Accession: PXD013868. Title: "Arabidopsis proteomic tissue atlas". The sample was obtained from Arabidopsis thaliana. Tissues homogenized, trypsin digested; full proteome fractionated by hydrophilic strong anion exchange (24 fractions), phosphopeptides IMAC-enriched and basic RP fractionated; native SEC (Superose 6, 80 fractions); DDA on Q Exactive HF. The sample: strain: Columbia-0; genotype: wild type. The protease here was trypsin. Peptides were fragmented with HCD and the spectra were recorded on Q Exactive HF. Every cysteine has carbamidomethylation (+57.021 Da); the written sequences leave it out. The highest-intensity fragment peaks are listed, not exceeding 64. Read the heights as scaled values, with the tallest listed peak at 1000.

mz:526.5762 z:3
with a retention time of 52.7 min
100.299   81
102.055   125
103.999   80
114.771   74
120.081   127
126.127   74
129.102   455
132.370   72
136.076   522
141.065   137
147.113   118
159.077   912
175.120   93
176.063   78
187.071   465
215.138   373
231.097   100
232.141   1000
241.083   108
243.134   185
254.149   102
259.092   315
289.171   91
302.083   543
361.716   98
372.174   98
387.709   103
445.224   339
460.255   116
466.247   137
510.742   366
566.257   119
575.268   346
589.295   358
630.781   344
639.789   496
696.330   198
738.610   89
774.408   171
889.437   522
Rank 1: DAIEEMN[+0.9840]GKELDGR, probability 0.99
Modifications: deamidation on N7 | Elemental formula: C63H104N18O27S | Calculated mass: 1576.7039 Da | Mass error: +1.8 ppm | Bond coverage: 10 of 13 | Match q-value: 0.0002 | Measured neutral mass: 1576.707 Da | Order not shown by the fragments: D1-A2, G8-K9, L11-D12
Matched peaks: [(102.055, "imm E"), (159.077, "a2"), (175.120, "y1"), (187.071, "b2"), (215.138, "int. IE-CO"), (231.097, "int. EE-CO"), (232.141, "y2"), (241.083, "int. EE-H2O"), (243.134, "int. IE"), (259.092, "int. EE"), (372.174, "int. IEE"), (387.709, "y7++"), (445.224, "y8++"), (460.255, "y4"), (510.742, "y9++"), (566.257, "y10-H2O++"), (575.268, "y10++"), (589.295, "y5"), (630.781, "y11-H2O++"), (639.789, "y11++"), (696.330, "y12++"), (774.408, "y7"), (889.437, "y8")]